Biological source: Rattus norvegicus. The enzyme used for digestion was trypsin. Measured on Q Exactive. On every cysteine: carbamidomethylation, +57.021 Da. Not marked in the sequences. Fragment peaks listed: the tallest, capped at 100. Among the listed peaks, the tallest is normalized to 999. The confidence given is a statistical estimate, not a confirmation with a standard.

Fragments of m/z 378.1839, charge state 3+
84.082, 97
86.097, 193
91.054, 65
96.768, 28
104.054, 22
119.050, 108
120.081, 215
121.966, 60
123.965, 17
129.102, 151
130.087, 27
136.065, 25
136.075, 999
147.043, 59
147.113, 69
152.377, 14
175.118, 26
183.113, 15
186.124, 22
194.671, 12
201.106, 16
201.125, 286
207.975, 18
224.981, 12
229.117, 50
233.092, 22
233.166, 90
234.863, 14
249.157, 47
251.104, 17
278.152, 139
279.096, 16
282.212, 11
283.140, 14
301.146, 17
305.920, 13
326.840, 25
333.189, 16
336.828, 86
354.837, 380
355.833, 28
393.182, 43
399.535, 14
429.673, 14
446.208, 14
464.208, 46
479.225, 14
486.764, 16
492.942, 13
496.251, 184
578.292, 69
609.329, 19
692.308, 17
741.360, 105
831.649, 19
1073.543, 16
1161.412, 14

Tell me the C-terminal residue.
The residue is lysine (K).

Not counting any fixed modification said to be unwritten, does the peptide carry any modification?
No, there is none to report.

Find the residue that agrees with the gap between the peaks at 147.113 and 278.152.
Gap: 131.039 | Match: methionine (M) | Residue mass: 131.040

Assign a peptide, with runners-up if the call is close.
YDLYGKDMK (99%)

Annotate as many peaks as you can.
* 84.082 = Imm-K-NH3
* 86.097 = Imm-L/I
* 104.054 = Imm-M
* 129.102 = y1-H2O
* 130.087 = y1-NH3
* 136.075 = Imm-Y
* 147.113 = y1
* 186.124 = int(GK)
* 201.125 = int(DL-CO)
* 229.117 = int(DL)
* 251.104 = a2
* 278.152 = y2
* 279.096 = b2
* 393.182 = y3
* 578.292 = y5
* 741.360 = y6

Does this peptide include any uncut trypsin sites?
Yes: after K6 (1 in all).

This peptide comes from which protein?
Glutathione S-transferase alpha-1 (Gsta1, P00502), residues 79 to 87; the same sequence is also encoded elsewhere (other genes: 2).

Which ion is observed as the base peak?
The annotation at m/z 136.075 is Imm-Y, which stands for the immonium ion of tyrosine.